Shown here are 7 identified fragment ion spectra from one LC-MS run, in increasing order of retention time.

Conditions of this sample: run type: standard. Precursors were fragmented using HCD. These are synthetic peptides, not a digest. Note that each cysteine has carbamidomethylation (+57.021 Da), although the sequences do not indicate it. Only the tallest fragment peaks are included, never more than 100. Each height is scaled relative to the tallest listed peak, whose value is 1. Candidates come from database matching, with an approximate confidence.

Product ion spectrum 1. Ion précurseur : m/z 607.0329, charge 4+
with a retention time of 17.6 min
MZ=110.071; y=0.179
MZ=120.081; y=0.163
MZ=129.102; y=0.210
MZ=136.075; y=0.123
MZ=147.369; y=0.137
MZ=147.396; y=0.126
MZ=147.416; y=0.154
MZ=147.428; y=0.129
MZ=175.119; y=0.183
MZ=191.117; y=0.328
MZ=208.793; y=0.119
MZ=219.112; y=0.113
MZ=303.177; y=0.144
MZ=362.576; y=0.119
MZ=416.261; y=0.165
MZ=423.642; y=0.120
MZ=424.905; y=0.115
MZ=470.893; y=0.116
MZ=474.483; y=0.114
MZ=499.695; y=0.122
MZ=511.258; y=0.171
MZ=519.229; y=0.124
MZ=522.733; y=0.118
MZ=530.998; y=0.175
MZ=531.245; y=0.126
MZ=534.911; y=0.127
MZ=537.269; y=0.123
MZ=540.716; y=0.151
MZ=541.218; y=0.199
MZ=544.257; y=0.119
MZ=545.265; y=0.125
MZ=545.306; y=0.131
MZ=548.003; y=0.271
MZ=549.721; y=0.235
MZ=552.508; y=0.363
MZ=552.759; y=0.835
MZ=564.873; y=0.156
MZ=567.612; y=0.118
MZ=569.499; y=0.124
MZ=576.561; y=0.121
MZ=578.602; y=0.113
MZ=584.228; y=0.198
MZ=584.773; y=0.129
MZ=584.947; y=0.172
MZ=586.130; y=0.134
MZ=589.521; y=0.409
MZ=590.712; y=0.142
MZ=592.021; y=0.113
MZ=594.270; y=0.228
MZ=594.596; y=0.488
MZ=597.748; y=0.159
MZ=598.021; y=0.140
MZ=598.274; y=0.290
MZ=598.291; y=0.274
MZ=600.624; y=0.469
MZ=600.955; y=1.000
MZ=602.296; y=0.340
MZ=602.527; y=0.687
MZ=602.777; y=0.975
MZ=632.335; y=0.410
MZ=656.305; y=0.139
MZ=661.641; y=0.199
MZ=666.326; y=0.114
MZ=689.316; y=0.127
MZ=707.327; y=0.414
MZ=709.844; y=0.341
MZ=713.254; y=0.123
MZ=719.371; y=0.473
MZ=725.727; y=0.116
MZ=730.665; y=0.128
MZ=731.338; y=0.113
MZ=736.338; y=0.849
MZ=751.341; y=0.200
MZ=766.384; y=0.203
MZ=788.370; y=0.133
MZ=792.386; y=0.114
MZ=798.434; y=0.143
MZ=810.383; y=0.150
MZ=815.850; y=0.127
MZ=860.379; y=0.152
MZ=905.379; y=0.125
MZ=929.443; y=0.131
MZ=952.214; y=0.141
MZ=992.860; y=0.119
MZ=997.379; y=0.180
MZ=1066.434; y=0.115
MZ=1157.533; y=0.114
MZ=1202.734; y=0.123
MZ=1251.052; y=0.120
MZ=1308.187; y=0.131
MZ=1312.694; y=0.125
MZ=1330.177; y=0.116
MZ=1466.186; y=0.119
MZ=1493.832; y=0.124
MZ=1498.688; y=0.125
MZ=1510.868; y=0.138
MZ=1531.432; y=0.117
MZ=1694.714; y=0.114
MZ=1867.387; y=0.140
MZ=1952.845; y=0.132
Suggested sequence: AFSHCYQLSQHQRFHHGER
Certainty: probable
Peak labels: precursor-NH3^4 at 602.777, y17^3 at 736.338, y17^4 iso1 at 552.759, precursor-H2O^4 at 602.527, y16^3 at 707.327, y17^4 at 552.508, y11^2 at 709.844, y9^2 at 602.296, a2 at 191.117, y12^2 at 766.384, y15^3 at 661.641, y1 at 175.119, Imm-H at 110.071, y12^3 at 511.258, Imm-F at 120.081, Imm-Y at 136.075, y10^2 at 666.326, b2 at 219.112

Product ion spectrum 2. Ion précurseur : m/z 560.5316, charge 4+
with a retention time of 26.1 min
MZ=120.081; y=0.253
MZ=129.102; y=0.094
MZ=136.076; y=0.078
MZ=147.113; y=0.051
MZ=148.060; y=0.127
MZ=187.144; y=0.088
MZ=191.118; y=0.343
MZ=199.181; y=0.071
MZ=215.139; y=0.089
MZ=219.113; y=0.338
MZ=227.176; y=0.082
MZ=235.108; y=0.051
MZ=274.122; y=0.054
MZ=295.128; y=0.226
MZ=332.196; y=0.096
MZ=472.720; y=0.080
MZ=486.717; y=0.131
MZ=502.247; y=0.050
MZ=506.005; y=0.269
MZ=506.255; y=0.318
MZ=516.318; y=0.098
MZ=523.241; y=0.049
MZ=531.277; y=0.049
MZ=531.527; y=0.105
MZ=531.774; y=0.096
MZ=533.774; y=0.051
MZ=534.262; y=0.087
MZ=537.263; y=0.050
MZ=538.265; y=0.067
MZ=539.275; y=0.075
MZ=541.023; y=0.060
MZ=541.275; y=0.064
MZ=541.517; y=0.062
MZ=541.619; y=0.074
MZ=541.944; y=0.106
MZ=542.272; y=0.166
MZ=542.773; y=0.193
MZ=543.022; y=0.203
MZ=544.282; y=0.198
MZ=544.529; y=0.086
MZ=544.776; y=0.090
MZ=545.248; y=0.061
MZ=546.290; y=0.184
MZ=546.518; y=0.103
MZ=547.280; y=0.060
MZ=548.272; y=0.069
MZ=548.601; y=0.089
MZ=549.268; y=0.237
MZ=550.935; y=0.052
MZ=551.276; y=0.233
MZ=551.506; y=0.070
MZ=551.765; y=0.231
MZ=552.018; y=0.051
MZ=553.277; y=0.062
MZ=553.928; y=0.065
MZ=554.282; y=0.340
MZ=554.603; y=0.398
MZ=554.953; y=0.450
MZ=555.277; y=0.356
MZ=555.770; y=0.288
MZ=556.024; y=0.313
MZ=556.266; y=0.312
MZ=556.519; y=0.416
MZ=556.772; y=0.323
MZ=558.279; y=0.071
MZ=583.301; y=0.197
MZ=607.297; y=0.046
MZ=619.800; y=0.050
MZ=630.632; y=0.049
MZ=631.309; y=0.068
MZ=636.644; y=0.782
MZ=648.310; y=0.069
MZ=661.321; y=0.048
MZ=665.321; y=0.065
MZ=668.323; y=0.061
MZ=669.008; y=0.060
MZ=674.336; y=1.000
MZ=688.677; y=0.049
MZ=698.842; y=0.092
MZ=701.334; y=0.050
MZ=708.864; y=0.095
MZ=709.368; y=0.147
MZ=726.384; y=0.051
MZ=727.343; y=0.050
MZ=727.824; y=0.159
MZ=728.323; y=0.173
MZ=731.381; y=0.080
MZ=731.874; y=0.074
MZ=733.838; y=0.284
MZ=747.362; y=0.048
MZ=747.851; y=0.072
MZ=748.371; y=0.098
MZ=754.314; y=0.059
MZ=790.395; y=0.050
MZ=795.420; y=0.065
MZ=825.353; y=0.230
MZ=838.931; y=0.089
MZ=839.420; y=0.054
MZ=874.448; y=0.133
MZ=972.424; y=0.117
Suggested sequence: AFLCASQLNEHQRIHTGEK
Certainty: probable
Peak labels: y17^3 at 674.336, y16^3 at 636.644, precursor-NH3^4 iso1 at 556.519, a2 at 191.118, b2 at 219.113, precursor-NH3^4 iso2 at 556.772, y17^4 iso1 at 506.255, precursor-H2O^4 at 556.024, precursor-NH3^4 at 556.266, y17^4 at 506.005, Imm-F at 120.081, y18^4 iso1 at 543.022, y15^3 at 583.301, y18^4 at 542.773, y15^2 at 874.448, b3 at 332.196, y1-H2O at 129.102, y9-NH3^2 at 544.776, y14^2 at 838.931, y12^2 at 731.381, y13^2 at 795.420, y5-H2O at 553.277, b5-H2O at 545.248, y1 at 147.113

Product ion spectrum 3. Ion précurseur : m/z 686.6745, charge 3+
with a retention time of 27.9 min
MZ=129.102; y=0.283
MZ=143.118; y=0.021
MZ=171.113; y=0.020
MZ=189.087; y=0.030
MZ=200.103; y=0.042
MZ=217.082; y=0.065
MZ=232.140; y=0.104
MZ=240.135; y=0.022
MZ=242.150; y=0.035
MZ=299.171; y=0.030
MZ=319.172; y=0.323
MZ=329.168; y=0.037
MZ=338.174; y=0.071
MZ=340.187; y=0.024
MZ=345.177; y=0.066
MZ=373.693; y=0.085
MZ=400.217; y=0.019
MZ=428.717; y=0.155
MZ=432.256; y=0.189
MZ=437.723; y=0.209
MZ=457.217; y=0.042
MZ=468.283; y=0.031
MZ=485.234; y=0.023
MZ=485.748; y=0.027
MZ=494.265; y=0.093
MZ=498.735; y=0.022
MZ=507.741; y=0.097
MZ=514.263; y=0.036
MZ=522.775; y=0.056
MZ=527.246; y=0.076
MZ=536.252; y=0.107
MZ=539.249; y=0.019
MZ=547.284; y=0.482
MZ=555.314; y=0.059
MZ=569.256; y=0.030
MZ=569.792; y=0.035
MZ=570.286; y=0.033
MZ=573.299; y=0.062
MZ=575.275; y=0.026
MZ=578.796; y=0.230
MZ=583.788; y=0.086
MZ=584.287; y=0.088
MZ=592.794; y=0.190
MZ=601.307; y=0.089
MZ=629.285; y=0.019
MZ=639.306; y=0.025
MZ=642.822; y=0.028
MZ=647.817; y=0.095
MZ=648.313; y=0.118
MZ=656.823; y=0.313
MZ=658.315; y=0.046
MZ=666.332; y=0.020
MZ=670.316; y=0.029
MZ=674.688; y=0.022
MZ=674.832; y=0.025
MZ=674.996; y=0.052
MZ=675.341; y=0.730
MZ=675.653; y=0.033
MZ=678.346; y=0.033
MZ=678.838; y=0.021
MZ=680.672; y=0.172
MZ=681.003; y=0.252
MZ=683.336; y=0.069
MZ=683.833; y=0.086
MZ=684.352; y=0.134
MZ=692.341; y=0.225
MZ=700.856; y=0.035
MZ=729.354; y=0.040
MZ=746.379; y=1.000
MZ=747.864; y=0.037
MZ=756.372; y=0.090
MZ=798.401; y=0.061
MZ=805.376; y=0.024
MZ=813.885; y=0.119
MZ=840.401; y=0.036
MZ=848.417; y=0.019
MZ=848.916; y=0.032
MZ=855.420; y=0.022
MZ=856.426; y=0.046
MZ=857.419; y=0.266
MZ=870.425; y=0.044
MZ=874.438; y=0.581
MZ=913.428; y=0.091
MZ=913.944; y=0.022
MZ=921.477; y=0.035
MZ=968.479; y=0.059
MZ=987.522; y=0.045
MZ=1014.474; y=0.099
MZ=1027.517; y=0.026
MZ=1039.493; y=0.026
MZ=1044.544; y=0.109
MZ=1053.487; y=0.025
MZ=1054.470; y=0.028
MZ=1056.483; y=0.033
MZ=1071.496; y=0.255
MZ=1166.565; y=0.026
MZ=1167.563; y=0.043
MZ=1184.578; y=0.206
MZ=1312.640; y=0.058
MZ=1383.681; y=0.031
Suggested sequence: SEKPLENDTGLQAQDISGR
Certainty: secure
Peak labels: y7 at 746.379, y6 at 675.341, y8 at 874.438, y5 at 547.284, y3 at 319.172, b12^2 at 656.823, y16^2 at 857.419, b10 at 1071.496, precursor-NH3^3 at 681.003, b13^2 at 692.341, y8^2 at 437.723, b11 at 1184.578, b11^2 at 592.794, y4 at 432.256, precursor-H2O^3 at 680.672, y8-H2O^2 at 428.717, b6 at 684.352, b15^2 at 813.885, b12-NH3^2 at 648.313, y10 at 1044.544, b10^2 at 536.252, y2 at 232.140, b9 at 1014.474, b9^2 at 507.741, b12-H2O^2 at 647.817, y9^2 at 494.265, b8 at 913.428, b14^2 at 756.372, b11-H2O^2 iso1 at 584.287, b13-NH3^2 at 683.833, b11-H2O^2 at 583.788, y7^2 at 373.693, b10-H2O^2 at 527.246, y6^2 at 338.174, b13-H2O^2 at 683.336, b3 at 345.177, b2 at 217.082, y11^2 at 573.299, b7 at 798.401, b5 at 555.314, b12 at 1312.640, y10^2 at 522.775, y8-H2O at 856.426, y6-NH3 at 658.315, y9 at 987.522, b16^2 at 870.425, b11-NH3 at 1167.563, b8^2 at 457.217, QA internal at 200.103, y7-NH3 at 729.354, b14-NH3^2 at 747.864, y6-H2O^2 at 329.168, y10-NH3^2 at 514.263, y17^2 at 921.477, LQ internal at 242.150, y16-NH3^2 at 848.916, EKPL internal at 468.283, b13 at 1383.681, a2 at 189.087, GLQ internal at 299.171, PLEND internal at 569.256, b10-NH3 at 1054.470, y9-NH3^2 at 485.748, y10-NH3 at 1027.517, b11-H2O at 1166.565, b10-H2O at 1053.487, b15-NH3^2 at 805.376, PLE internal at 340.187, b17^2 at 913.944, b9-H2O^2 at 498.735, GL-CO internal at 143.118, GL internal at 171.113, y16-H2O^2 at 848.417, TGLQ internal at 400.217

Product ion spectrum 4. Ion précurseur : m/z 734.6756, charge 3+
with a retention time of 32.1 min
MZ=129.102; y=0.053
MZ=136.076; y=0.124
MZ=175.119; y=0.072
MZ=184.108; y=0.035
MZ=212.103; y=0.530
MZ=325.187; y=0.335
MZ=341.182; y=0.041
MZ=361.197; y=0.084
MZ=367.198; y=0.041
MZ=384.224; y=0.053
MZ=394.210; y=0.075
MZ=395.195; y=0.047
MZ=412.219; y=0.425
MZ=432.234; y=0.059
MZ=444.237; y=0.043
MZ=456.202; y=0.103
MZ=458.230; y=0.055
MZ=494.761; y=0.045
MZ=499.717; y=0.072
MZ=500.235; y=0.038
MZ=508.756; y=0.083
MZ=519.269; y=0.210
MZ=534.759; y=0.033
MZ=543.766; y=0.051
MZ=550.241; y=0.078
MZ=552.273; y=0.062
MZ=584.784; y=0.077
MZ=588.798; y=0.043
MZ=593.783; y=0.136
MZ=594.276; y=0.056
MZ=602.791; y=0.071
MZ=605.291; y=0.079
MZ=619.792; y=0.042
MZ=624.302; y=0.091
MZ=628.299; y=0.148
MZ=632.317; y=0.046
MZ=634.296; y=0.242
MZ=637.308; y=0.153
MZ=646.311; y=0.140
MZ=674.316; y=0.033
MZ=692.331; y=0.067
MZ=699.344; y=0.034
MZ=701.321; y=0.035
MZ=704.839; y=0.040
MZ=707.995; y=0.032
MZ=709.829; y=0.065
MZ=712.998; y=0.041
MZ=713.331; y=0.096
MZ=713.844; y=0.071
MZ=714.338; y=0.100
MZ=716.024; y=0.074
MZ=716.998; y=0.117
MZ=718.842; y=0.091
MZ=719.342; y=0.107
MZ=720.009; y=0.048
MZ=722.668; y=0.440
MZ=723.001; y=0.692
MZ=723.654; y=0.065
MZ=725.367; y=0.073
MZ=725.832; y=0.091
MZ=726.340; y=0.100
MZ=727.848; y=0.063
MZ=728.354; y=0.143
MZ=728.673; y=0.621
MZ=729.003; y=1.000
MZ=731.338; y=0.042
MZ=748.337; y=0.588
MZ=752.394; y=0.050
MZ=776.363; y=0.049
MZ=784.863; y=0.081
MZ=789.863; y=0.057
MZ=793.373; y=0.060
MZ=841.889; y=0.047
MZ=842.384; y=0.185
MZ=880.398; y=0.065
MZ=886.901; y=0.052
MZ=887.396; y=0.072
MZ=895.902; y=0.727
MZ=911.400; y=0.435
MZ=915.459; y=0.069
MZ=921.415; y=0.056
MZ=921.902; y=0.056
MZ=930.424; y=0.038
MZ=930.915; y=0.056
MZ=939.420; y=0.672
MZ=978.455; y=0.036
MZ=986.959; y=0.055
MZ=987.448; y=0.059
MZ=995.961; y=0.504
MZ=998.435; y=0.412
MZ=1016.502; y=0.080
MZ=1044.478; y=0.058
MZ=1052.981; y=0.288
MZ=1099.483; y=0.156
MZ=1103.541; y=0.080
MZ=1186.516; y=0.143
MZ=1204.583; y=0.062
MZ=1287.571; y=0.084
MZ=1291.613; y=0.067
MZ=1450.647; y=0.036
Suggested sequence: PNLSPDKYTSTSYNDSAWR
Certainty: secure
Peak labels: precursor-NH3^3 at 729.003, y15^2 at 895.902, y16^2 at 939.420, precursor-H2O^3 at 728.673, y6 at 748.337, b2 at 212.103, y17^2 at 995.961, y7 at 911.400, b4 at 412.219, y8 at 998.435, b3 at 325.187, y18^2 at 1052.981, y5 at 634.296, y4 at 519.269, b15^2 at 842.384, y9 at 1099.483, b12-H2O^2 at 637.308, y10 at 1186.516, b12^2 at 646.311, b11-H2O^2 at 593.783, Imm-Y at 136.076, b13-NH3^2 at 719.342, y7^2 at 456.202, b6 at 624.302, b13-H2O^2 at 718.842, y2 at 361.197, y11 at 1287.571, b9^2 at 508.756, b14^2 at 784.863, b9 at 1016.502, b10 at 1103.541, PDKYT internal at 605.291, y9^2 at 550.241, b4-H2O at 394.210, y1 at 175.119, y15-NH3^2 at 887.396, y8^2 at 499.717, b11^2 at 602.791, b8 at 915.459, b12 at 1291.613, b13^2 at 727.848, b11 at 1204.583, b10^2 at 552.273, y17-NH3^2 at 987.448, y3 at 432.234, y18-NH3^2 at 1044.478, y13^2 at 789.863, b11-NH3^2 at 594.276, y16-NH3^2 at 930.915, b17^2 at 921.415, b8^2 at 458.230, y17-H2O^2 at 986.959, a4 at 384.224, y15-H2O^2 at 886.901, b10-NH3^2 at 543.766, b7 at 752.394, b14-NH3^2 at 776.363, b4-NH3 at 395.195, PDK internal at 341.182, y16-H2O^2 at 930.424, b9-NH3^2 at 500.235, a2 at 184.108

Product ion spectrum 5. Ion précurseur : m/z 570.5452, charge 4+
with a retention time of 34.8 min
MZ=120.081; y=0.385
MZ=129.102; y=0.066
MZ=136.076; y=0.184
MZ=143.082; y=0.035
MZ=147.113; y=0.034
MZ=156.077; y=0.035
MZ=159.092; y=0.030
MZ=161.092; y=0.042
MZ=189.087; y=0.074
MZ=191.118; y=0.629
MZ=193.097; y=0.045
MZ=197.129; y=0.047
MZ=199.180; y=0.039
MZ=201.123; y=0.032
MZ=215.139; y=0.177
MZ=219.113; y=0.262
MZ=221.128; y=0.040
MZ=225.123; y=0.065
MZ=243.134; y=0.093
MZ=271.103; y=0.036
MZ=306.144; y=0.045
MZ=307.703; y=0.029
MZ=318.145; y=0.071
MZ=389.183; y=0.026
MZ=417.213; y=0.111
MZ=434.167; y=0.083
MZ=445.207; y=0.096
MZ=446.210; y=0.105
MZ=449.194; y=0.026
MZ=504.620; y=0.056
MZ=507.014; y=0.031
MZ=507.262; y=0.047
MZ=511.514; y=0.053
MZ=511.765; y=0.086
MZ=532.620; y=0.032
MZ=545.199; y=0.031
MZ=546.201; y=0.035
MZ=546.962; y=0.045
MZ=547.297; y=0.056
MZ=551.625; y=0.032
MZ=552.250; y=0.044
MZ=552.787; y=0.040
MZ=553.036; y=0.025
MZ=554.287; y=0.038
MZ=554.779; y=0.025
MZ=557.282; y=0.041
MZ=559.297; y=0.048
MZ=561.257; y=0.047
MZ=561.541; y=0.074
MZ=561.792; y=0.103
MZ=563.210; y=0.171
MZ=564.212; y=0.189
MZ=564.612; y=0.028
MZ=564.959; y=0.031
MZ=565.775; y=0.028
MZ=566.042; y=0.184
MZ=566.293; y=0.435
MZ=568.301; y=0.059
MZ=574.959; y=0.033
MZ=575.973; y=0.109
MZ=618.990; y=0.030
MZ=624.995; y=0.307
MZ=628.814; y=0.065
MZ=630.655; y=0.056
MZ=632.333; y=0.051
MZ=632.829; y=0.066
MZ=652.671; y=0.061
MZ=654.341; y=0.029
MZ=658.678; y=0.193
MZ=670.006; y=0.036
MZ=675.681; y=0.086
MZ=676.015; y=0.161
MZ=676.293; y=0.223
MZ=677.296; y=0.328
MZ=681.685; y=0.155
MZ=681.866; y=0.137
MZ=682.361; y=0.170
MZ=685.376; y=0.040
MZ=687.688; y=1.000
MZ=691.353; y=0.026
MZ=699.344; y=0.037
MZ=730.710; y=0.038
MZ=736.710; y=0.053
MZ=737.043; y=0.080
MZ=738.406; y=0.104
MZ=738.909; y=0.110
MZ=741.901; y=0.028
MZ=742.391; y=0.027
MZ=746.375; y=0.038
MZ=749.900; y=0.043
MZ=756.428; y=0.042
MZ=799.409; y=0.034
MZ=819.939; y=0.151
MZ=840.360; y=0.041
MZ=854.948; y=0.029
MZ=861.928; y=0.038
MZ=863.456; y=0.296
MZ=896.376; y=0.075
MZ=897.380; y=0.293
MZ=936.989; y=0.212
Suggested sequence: AFSTFSYLVQHQRIHTSEK
Certainty: secure
Peak labels: y17^3 at 687.688, a2 at 191.118, precursor-NH3^4 at 566.293, Imm-F at 120.081, y15^3 at 624.995, y14^2 at 863.456, b2 at 219.113, y15^2 at 936.989, y16^3 at 658.678, Imm-Y at 136.076, precursor-H2O^4 at 566.042, y11^2 iso1 at 682.361, y13^2 at 819.939, y11^2 at 681.866, y12^2 iso1 at 738.909, y14^3 at 575.973, y12^2 at 738.406, y18^3 iso1 at 737.043, ST internal at 189.087, y1-H2O at 129.102, y10^2 iso1 at 632.829, y9^2 at 568.301, y13^3 iso1 at 547.297, y18^3 at 736.710, y10^2 at 632.333, y9-H2O^2 at 559.297, b3 at 306.144, y13^3 at 546.962, ST-CO internal at 161.092, y18^4 at 552.787, y1 at 147.113, y14-NH3^2 at 854.948, b4-H2O at 389.183, y18^4 iso1 at 553.036

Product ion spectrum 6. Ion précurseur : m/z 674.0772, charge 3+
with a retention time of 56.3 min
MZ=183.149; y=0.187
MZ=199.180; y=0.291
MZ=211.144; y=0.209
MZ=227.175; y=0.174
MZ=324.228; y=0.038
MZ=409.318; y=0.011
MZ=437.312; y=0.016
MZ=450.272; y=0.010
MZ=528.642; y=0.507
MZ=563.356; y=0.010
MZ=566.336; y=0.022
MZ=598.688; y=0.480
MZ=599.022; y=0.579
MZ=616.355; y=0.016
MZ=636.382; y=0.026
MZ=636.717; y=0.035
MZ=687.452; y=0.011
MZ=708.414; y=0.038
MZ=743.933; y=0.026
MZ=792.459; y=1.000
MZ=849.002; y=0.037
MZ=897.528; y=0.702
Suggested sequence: LLPLPAAITSQLDKASIIR
Certainty: probable
Peak labels: y15^2 at 792.459, y17^2 at 897.528, y17^3 iso1 at 599.022, y17^3 at 598.688, a2 at 199.180, LP internal at 211.144, LP-CO internal at 183.149, b2 at 227.175, y13^2 at 708.414, b3 at 324.228, y16^2 at 849.002, y18^3 iso1 at 636.717, y18^3 at 636.382, y14^2 at 743.933, y16^3 at 566.336, y11^2 at 616.355, b4 at 437.312, a4 at 409.318, y6 at 687.452, PLPAA internal at 450.272, PLPAAI internal at 563.356

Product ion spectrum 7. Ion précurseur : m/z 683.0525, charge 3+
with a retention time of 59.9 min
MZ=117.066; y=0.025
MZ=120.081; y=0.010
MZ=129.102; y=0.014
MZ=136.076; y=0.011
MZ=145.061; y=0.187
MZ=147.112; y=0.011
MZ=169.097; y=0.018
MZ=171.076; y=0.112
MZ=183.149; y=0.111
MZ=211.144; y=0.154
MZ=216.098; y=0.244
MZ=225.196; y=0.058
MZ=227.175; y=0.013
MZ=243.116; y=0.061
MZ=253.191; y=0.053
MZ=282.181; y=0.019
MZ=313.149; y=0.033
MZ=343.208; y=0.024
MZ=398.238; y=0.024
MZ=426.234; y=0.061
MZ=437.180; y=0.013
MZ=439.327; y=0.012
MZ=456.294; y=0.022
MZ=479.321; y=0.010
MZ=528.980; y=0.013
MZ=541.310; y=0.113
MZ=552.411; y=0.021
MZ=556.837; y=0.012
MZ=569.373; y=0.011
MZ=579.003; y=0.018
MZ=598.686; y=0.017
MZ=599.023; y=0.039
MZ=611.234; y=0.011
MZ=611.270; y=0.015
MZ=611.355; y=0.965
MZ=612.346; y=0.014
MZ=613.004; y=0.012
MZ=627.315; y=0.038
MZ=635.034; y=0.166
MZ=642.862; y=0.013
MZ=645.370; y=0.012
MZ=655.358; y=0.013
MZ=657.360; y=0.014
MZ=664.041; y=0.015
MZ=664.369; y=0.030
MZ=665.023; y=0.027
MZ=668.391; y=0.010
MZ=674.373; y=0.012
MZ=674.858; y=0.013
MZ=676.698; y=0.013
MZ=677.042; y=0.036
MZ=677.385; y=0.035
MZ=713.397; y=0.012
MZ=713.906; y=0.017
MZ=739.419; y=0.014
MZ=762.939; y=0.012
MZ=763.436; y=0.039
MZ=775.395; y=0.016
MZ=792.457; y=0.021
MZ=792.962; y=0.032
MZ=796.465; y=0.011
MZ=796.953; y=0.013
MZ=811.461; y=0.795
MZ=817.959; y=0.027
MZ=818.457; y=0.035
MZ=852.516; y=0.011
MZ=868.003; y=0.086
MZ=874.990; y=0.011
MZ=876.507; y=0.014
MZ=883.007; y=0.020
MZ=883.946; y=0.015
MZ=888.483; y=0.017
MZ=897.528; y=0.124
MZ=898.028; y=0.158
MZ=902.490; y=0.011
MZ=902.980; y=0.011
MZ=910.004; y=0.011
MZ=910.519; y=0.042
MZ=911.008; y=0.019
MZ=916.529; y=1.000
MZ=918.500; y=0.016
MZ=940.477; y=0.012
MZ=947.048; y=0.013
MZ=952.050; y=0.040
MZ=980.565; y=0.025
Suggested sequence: SGAPLPVLVMALYGRVFEK
Certainty: secure
Peak labels: y16^2 at 916.529, y16^3 at 611.355, y14^2 at 811.461, b3 at 216.098, b2 at 145.061, y17^3 at 635.034, PL internal at 211.144, PL-CO internal at 183.149, y15^2 at 868.003, b5 at 426.234, y17^2 at 952.050, b15^2 at 763.436, precursor-H2O^3 at 677.042, precursor-NH3^3 at 677.385, b4 at 313.149, y18^2 at 980.565, a2 at 117.066, a5 at 398.238, APL internal at 282.181, AP internal at 169.097, y1-H2O at 129.102, y12^2 at 713.397, y13^2 at 762.939, Imm-Y at 136.076, y1 at 147.112, Imm-F at 120.081